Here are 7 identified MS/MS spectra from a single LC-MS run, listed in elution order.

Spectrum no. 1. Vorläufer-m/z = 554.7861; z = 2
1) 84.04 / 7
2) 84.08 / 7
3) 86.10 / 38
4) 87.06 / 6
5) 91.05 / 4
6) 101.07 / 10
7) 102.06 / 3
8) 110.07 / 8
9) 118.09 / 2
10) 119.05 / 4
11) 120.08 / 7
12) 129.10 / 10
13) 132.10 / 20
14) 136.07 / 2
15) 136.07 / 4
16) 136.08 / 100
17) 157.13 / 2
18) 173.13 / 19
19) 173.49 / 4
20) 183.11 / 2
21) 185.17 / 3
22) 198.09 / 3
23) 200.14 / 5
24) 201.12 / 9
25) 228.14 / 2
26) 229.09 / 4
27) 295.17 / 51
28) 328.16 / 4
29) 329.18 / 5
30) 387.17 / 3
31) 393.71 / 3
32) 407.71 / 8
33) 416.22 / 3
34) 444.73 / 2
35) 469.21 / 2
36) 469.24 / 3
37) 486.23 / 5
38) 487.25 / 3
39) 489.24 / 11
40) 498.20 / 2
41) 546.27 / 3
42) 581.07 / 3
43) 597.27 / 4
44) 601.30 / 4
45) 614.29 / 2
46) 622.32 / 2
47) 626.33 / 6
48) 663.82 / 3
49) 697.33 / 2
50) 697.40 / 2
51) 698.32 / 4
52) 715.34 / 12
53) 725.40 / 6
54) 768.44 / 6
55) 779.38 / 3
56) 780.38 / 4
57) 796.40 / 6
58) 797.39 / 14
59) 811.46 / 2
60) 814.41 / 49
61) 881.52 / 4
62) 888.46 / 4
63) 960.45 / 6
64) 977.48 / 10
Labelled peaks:
- 136.08: imm. Y
- 295.17: y2
- 814.41: b8
- 86.10: imm. L/I
- 132.10: y1
- 173.13: a2
- 797.39: b8-NH3
- 715.34: b7
- 101.07: imm. Q
- 977.48: b9
- 201.12: b2
- 84.04: imm. Q-NH3
- 796.40: b8-H2O
- 87.06: imm. N
- 960.45: b9-NH3
- 329.18: b3
- 698.32: b7-NH3
- 601.30: b6
- 229.09: int(NN)
- 328.16: int(NNV)
- 469.24: b5-H2O
- 487.25: b5
- 546.27: p-NH3^2
- 416.22: b4
- 387.17: int(SANN)
- 697.33: b7-H2O
- 183.11: b2-H2O
- 622.32: y5
Interpretation: SLQSANNVYL - very strong
Elemental formula: C48H77N13O17; Bond coverage: 8 of 9

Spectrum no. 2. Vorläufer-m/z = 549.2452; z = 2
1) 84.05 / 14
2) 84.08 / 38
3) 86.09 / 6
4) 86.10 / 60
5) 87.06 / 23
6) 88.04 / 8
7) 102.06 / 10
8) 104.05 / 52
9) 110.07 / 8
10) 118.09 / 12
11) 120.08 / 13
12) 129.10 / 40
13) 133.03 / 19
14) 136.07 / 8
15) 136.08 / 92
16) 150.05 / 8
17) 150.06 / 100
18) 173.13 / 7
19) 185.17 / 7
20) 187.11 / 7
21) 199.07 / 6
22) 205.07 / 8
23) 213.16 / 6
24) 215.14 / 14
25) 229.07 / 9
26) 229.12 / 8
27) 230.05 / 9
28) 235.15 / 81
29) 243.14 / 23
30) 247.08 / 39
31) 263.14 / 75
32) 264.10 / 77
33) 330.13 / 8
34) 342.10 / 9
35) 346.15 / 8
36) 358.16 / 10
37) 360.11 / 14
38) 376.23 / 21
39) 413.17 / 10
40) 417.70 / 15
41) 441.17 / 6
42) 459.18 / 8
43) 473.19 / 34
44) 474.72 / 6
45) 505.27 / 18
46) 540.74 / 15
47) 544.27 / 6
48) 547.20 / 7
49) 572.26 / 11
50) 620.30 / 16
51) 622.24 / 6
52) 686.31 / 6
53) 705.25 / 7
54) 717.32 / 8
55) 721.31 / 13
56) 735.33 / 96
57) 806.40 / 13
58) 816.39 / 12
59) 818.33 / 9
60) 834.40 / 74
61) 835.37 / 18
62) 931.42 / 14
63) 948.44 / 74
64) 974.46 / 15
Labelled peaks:
- 150.06: y1
- 735.33: b6
- 136.08: imm. Y
- 235.15: a2
- 264.10: y2
- 263.14: b2
- 948.44: b8
- 834.40: b7
- 86.10: imm. L/I
- 104.05: imm. M
- 247.08: y2-NH3
- 473.19: int(IEDD)
- 87.06: imm. N
- 243.14: int(IE)
- 376.23: b3
- 835.37: y7
- 505.27: b4
- 620.30: b5
- 540.74: p-NH3^2
- 360.11: int(EDD)
- 84.05: imm. E-H2O
- 215.14: int(IE-CO)
- 931.42: b8-NH3
- 806.40: a7
- 816.39: b7-H2O
- 102.06: imm. E
- 358.16: int(IED)
- 342.10: int(EDD-H2O)
- 818.33: y7-NH3
- 717.32: b6-H2O
- 330.13: int(DDV)
- 459.18: int(EDDV)
- 88.04: imm. D
- 346.15: y3-NH3
- 705.25: y6-NH3
- 185.17: int(VI-CO)
- 213.16: int(VI)
Interpretation: YVIEDDVNM - very strong
Elemental formula: C47H72N10O18S; Bond coverage: 7 of 8

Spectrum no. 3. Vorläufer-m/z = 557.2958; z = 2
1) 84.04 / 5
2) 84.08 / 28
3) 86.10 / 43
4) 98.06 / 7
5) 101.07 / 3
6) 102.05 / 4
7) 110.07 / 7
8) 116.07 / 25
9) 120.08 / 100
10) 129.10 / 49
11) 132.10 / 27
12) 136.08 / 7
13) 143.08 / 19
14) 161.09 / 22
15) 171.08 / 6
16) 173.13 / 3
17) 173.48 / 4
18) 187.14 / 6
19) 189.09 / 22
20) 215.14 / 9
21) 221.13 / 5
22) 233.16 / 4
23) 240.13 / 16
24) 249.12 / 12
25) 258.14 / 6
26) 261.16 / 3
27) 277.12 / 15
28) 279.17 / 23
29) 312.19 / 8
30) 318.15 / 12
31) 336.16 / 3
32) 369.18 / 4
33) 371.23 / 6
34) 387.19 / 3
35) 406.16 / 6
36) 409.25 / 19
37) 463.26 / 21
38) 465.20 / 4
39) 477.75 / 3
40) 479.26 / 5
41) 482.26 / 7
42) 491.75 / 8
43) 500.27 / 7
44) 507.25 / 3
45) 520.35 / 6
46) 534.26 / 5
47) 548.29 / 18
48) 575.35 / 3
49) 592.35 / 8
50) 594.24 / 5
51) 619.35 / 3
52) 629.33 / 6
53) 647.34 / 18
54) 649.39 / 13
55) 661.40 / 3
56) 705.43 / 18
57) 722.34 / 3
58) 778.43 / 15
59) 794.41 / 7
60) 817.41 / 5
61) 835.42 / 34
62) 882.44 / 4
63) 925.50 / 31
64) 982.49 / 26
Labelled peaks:
- 120.08: imm. F
- 86.10: imm. L/I
- 835.42: b7
- 925.50: y7
- 84.08: imm. K-NH3
- 132.10: y1
- 982.49: b8
- 279.17: y2
- 189.09: b2
- 161.09: a2
- 463.26: y7^2
- 548.29: p-H2O^2
- 240.13: int(EK-H2O)
- 778.43: y6
- 277.12: int(FE)
- 649.39: y5
- 249.12: int(TF)
- 318.15: b3-H2O
- 491.75: b8^2
- 500.27: int(EEKI)
- 520.35: y4
- 258.14: int(EK)
- 171.08: b2-H2O
- 371.23: int(EKI)
- 406.16: int(FEE)
- 594.24: b5
- 221.13: int(TF-CO)
- 534.26: int(FEEK)
- 84.04: imm. E-H2O
- 817.41: b7-H2O
- 465.20: b4
- 102.05: imm. E
- 369.18: int(EEK-H2O)
- 722.34: b6
- 261.16: y2-H2O
- 387.19: int(EEK)
- 336.16: b3
Interpretation: STFEEKIFL - very strong
Elemental formula: C53H80N10O16; Bond coverage: 7 of 8

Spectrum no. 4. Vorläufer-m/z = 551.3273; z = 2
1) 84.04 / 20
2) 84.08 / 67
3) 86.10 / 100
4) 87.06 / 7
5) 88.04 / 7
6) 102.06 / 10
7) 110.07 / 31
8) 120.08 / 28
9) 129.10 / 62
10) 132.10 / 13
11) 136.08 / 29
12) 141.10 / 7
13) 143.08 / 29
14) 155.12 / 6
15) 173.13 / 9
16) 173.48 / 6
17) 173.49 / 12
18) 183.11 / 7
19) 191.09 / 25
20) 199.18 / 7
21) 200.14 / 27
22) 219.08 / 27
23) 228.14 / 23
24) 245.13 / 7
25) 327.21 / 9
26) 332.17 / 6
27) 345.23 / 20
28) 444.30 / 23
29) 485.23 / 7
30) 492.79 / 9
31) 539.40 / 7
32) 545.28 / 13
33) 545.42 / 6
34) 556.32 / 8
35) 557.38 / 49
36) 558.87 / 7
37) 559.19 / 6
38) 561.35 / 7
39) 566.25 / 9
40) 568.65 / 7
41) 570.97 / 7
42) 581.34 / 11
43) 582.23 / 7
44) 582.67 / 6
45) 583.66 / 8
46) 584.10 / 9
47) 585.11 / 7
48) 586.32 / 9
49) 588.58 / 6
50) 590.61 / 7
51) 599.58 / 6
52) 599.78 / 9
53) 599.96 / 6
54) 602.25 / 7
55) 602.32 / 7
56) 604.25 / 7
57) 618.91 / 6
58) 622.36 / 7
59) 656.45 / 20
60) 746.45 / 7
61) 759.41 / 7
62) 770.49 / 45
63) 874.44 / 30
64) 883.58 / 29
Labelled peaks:
- 86.10: imm. L/I
- 557.38: y5
- 770.49: y7
- 883.58: y8
- 219.08: b2
- 191.09: a2
- 444.30: y4
- 345.23: y3
- 656.45: y6
- 545.28: b5
- 492.79: b9^2
- 327.21: int(LNV)
- 87.06: imm. N
- 332.17: b3
Interpretation: SMLNVLVRAV - very strong
Elemental formula: C48H88N14O13S; Bond coverage: 7 of 9

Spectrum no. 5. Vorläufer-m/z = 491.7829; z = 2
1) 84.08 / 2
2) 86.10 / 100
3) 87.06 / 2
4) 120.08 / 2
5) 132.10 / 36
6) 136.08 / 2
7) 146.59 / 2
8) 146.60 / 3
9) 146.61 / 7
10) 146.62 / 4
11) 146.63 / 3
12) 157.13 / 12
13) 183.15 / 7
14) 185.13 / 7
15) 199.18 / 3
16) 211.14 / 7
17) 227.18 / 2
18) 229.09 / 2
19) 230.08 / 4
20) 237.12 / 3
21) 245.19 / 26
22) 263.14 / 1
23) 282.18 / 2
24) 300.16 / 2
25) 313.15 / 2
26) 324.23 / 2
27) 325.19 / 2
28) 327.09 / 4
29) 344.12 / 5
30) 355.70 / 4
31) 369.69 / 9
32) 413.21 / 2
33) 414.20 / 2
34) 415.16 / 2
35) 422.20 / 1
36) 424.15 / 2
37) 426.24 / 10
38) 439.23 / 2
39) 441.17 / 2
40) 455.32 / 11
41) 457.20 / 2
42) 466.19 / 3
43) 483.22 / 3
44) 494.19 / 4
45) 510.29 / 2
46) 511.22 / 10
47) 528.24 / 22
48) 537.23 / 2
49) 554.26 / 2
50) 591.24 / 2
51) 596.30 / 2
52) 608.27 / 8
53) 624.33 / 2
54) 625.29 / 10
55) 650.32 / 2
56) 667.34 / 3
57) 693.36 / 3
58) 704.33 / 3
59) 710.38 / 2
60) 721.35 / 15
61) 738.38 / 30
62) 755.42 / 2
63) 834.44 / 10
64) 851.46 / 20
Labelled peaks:
- 86.10: imm. L/I
- 132.10: y1
- 738.38: b7
- 245.19: y2
- 528.24: b5
- 851.46: b8
- 721.35: b7-NH3
- 157.13: a2
- 455.32: y4
- 625.29: b6
- 834.44: b8-NH3
- 511.22: b5-NH3
- 608.27: b6-NH3
- 183.15: int(PL-CO)
- 185.13: b2
- 211.14: int(PL)
- 344.12: int(DNN)
- 230.08: int(DN)
- 324.23: int(PLL)
- 300.16: b3
- 87.06: imm. N
- 227.18: y2-H2O
- 457.20: int(LDNN)
- 229.09: int(NN)
- 441.17: int(DNNP)
- 414.20: b4
- 439.23: int(NNPL)
- 710.38: a7
- 325.19: int(NPL)
Interpretation: ALDNNPLLL - very strong
Elemental formula: C44H75N11O14; Bond coverage: 7 of 8

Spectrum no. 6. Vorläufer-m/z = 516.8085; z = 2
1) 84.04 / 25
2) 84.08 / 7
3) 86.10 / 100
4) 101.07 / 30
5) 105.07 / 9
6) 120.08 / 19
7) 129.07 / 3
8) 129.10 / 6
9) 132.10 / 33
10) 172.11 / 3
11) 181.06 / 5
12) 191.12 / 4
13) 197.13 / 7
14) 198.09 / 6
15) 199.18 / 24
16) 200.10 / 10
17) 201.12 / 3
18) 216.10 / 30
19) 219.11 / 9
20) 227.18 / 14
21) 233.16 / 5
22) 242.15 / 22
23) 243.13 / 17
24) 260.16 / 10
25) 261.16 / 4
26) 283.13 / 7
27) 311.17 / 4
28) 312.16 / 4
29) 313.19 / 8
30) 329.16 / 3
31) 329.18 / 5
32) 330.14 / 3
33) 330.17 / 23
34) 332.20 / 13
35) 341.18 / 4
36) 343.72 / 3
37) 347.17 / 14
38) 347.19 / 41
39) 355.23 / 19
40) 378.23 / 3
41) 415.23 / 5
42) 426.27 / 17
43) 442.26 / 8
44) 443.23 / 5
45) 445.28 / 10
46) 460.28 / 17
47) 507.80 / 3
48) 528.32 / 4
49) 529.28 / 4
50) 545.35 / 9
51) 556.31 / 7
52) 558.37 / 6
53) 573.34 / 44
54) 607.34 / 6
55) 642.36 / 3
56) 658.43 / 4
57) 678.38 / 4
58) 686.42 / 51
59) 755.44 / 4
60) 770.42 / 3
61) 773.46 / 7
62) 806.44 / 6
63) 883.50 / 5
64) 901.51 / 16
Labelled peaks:
- 86.10: imm. L/I
- 686.42: b6
- 573.34: b5
- 347.19: y3
- 132.10: y1
- 101.07: imm. Q
- 216.10: int(SQ)
- 84.04: imm. Q-NH3
- 199.18: a2
- 330.17: y3-NH3
- 242.15: y2-H2O
- 355.23: b3
- 120.08: imm. F
- 460.28: y4
- 243.13: y2-NH3
- 426.27: b4
- 901.51: b8
- 227.18: b2
- 347.17: int(QAF)
- 332.20: int(AFI)
- 260.16: y2
- 200.10: int(QA)
- 219.11: int(AF)
- 545.35: a5
- 313.19: int(LQA)
- 773.46: b7
- 556.31: b5-NH3
- 607.34: y5
- 806.44: y7
- 198.09: int(SQ-H2O)
- 329.18: y3-H2O
- 883.50: b8-H2O
- 233.16: int(FI-CO)
- 261.16: int(FI)
- 755.44: b7-H2O
- 658.43: a6
- 191.12: int(AF-CO)
- 678.38: y6
- 201.12: int(IS)
- 507.80: p-H2O^2
- 172.11: int(QA-CO)
Interpretation: LLQAFISQL - very strong
Elemental formula: C49H81N11O13; Bond coverage: 7 of 8

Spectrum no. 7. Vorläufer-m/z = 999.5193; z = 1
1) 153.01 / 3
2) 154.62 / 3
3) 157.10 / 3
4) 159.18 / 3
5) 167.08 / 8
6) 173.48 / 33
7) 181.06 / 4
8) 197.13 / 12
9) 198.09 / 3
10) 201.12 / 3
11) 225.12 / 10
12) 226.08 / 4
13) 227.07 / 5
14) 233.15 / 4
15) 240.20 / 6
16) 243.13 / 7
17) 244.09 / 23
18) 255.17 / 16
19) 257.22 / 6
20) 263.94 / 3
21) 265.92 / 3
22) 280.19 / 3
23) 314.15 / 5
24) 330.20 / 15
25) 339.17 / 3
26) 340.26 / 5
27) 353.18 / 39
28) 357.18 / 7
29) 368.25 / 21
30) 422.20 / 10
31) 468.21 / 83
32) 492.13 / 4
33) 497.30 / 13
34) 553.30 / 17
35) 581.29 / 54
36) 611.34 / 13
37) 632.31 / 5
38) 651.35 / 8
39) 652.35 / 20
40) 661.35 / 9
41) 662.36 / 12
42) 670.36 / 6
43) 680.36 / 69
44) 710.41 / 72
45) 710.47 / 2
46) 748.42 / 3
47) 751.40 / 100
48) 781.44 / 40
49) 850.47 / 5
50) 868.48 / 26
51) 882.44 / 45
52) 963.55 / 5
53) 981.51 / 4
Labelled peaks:
- 751.40: b7
- 468.21: b4
- 680.36: b6
- 581.29: b5
- 882.44: b8
- 353.18: b3
- 244.09: int(QD)
- 553.30: a5
- 197.13: a2
- 225.12: b2
- 357.18: int(LQD)
- 981.51: p-H2O
Interpretation: [-17.0265]-QLQDLVAMV - very strong
Elemental formula: C44H74N10O14S; Bond coverage: 7 of 8

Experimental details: Taxonomy: Homo sapiens. Recorded for this sample: run type: fraction series; strain: SK-N-MC expressing HLA-A*02:01; material: cells; health: Ewing sarcoma; treatment: interferon gamma; dose: 100 IU/mL; time: 24 h; extract: HLA class I peptides (bb7.2 immunoprecipitation); fraction: 8. Keep in mind that nobody digested this sample with a protease before measuring it. Tandem mass spectra were obtained on Orbitrap Fusion by means of HCD fragmentation.